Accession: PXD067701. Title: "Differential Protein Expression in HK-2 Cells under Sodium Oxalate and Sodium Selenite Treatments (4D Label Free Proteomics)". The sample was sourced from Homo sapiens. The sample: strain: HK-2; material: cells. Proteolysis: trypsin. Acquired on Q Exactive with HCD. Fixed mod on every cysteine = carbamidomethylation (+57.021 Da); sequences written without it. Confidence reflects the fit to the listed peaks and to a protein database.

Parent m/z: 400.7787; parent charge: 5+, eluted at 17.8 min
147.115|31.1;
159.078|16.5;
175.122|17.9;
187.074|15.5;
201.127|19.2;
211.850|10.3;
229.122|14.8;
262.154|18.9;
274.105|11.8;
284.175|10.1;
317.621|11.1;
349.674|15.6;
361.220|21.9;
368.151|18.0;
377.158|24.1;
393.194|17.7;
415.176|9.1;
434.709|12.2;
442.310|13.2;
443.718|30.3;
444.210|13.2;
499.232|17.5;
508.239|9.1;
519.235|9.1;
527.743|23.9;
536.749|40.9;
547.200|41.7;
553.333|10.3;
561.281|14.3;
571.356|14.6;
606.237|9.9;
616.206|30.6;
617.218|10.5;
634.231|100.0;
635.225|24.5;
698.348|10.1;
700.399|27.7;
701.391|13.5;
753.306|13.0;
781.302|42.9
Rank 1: CRDDSFFGETSHNYHK
Match confidence: confident
Lower-ranked matches: none found
Chemical formula: C85H118N26O29S
Theoretical neutral mass: 1998.8279 Da
Precursor mass error: +14.6 ppm
Explained intensity: 62%
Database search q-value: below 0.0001
Organism: Homo sapiens
Neutral mass: 1998.857 Da
Peak identities: 634.231 [b5], 781.302 [b6], 547.200 [b4], 536.749 [y9++], 147.115 [y1], 443.718 [y7++], 527.743 [y9-H2O++], 393.194 [y6++], 499.232 [y8-H2O++], 159.078 [int. GE-CO], 349.674 [y5++], 187.074 [int. GE], 561.281 [y4], 753.306 [a6], 434.709 [y7-H2O++], 274.105 [b4++], 317.621 [b5++], 284.175 [y2], 698.348 [y5], 606.237 [a5], 508.239 [y8++], 415.176 [int. HNY]